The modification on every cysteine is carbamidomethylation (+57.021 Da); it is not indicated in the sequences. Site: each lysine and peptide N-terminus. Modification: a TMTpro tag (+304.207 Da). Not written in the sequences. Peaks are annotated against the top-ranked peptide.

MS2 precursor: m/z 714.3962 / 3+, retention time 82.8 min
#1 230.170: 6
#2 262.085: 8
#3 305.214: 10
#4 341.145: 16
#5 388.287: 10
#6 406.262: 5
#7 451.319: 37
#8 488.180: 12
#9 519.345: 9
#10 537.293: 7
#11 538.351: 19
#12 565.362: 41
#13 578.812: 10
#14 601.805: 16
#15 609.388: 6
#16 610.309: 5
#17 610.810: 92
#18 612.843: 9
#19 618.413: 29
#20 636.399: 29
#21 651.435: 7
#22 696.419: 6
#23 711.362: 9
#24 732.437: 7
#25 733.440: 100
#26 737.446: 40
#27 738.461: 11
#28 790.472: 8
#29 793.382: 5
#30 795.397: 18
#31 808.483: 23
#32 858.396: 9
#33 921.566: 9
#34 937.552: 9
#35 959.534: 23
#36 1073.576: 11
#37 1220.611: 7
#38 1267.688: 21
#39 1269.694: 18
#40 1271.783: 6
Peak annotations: b4 (733.440); y2 (565.362); y4 (737.446); y1 (451.319); b3 (618.413); y3 (636.399); y5 (808.483); b6 (959.534); b9-CH4SO (1269.694); internal PEN (341.145); internal PENM[Oxidation] (488.180); b7 (1073.576); whole tag (305.214); b2 (519.345); y6 (921.566); y5-H2O (790.472); internal NM[Oxidation] (262.085); b8 (1220.611); b1 (406.262)
First choice: TLVDPENM[Oxidation]LATANK [firm]
Mods: oxidation on M8
Calculated mass: 2140.1695 Da
Mass error: -1.3 ppm
Matched intensity: 60%
Cleavages seen: 12 of 13
Source protein: Serine/threonine-protein phosphatase 4 regulatory subunit 3A (PPP4R3A, Q6IN85)
Residues: 454-467
Stretches of unproven order: P5-E6

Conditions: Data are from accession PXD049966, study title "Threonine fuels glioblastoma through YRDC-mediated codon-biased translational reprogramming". Taxon: Homo sapiens. Sample details: strain: GSC456; material: glioblastoma stem cells; health: glioblastoma; fraction: 04. The digesting enzyme was trypsin. Measured on Orbitrap Fusion Lumos (HCD).